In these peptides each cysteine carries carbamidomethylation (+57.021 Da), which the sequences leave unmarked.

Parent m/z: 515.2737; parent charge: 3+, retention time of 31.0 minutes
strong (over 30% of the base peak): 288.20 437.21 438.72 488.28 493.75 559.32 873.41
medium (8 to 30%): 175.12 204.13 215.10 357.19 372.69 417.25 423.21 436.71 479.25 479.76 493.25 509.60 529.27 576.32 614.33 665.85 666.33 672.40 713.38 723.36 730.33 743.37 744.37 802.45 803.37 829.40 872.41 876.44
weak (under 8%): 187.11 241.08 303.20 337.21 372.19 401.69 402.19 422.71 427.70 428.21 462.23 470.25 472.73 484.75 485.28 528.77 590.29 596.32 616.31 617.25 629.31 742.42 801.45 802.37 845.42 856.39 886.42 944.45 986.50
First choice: KRAEEEELAAELR
Confidence: confident
Mods: none; Theoretical neutral mass: 1542.8002 Da; Explained intensity: 41%; Bond coverage: 9 of 12; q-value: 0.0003; From protein: Uncharacterized protein (CHLRE_11g482001v5, A0A2K3D8S7); Protein positions: 219-231; Taxon: Chlamydomonas reinhardtii; Order taken from the database: K1-E4
Explained peaks:
ion	m/z
y1	175.12
y2	288.20
b6²⁺	372.19
y3	417.25
b7-H2O²⁺	427.70
b7²⁺	436.71
b4	485.28
y4	488.28
b8²⁺	493.25
b9²⁺	528.77
y5	559.32
b5-H2O	596.32
b5	614.33
y6	672.40
b6	743.37
y7	801.45
b7	872.41

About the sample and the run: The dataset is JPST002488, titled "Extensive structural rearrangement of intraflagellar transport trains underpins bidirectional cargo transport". The sample comes from Chlamydomonas reinhardtii. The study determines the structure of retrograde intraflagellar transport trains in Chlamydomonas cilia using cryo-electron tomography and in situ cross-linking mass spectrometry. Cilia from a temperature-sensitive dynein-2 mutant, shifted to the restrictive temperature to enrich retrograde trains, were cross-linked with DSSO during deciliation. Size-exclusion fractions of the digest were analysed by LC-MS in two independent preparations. Experimental condition: strain: CC-4422 (dhc1b-3, mt+); genotype: dhc1b-3 temperature-sensitive dynein-2 heavy chain mutant; material: cilia; treatment: 34 °C for 10 hours, in situ DSSO cross-linking; medium: Tris-acetate-phosphate (TAP); extract: DSSO cross-linked peptides, size exclusion chromatography fraction; fraction: SEC B12. Protein cleavage by trypsin. Measurements were performed with Orbitrap Eclipse as the instrument.